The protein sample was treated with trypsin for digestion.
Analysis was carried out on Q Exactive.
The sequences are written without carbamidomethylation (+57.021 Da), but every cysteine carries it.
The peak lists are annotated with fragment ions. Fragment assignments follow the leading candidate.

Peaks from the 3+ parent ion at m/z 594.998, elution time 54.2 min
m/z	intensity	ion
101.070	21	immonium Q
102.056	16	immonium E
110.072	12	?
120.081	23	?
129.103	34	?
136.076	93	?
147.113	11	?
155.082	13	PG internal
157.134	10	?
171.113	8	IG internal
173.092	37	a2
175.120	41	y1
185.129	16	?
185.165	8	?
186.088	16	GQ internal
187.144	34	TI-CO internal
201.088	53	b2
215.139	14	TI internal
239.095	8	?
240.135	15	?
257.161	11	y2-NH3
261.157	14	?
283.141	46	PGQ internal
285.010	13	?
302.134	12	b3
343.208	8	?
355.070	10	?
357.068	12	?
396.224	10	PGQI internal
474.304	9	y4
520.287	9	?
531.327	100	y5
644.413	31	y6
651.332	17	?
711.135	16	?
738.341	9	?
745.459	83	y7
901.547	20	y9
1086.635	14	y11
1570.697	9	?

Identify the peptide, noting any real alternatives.
AETPGQIGQGVTIGSIVR (confidence 99%)

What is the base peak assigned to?
m/z 531.327: y5, the last 5 residues (GSIVR), charge 1+.

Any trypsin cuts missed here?
No, none.